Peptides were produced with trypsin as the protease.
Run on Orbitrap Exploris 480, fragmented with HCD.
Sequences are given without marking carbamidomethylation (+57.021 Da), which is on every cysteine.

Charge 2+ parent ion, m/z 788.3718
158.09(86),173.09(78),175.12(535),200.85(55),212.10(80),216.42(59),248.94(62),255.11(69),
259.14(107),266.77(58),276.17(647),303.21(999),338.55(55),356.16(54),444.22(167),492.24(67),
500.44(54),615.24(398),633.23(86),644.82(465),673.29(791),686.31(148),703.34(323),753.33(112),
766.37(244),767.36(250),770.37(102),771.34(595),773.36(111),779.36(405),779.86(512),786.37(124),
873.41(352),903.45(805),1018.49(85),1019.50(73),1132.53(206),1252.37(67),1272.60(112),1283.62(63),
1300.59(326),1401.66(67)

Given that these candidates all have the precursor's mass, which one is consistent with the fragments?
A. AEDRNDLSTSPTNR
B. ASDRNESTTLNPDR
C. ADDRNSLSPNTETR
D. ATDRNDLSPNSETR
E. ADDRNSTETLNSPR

D. b and y ion matches: 1 for A, 3 for B, 3 for C, 14 for D and 1 for E.

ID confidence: 99%
Fragment ions: y1 = 175.12, y2 = 276.17, y4 = 492.24, y6 = 703.34, y8 = 903.45, y9 = 1018.49, y10 = 1132.53, y11 2+ = 644.82, b2 = 173.09, b4 = 444.22, b6 = 673.29, b7 = 786.37, b8 = 873.41, b12 = 1300.59, y1-NH3 = 158.09, y2-NH3 = 259.14, y6-NH3 = 686.31, p-H2O 2+ = 779.36, p-NH3 2+ = 779.86, internal PN = 212.10